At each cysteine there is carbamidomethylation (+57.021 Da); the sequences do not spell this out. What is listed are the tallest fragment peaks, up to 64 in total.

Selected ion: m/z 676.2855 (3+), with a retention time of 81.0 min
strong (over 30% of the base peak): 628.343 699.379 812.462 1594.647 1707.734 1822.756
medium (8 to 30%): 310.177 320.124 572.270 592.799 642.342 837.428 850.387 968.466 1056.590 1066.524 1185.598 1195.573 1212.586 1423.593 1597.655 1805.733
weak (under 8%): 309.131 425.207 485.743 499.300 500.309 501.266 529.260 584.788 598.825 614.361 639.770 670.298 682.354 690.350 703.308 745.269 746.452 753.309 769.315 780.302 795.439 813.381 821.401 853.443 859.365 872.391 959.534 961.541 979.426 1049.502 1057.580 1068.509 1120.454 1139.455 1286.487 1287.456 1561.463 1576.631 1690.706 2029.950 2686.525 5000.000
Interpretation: GFDIGNHFCEFMFDYK
Chance of being right: 0.99
Modified residues: only the fixed ones; Elemental formula: C94H123N21O26S2; Calculated mass: 2025.8390 Da; Mass error: -2.1 ppm; Backbone bonds with an ion: 12 of 15; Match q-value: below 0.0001; Observed mass: 2025.835 Da; Stretches of unproven order: G1-F2, H7-F8, Y15-K16
Assignments: 309.131 [int. GNH] | 310.177 [y2] | 320.124 [b3] | 425.207 [y3] | 572.270 [y4] | 703.308 [y5] | 769.315 [y11^2] | 850.387 [y6] | 979.426 [y7] | 1139.455 [y8] | 1423.593 [y10] | 1576.631 [y12-H2O] | 1594.647 [y12] | 1690.706 [y13-NH3] | 1707.734 [y13] | 1805.733 [y14-NH3] | 1822.756 [y14]

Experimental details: Organism of origin: Adineta vaga. The sample: material: whole animal soluble protein extract. Digestion enzyme: trypsin. Which instrument? timsTOF Pro.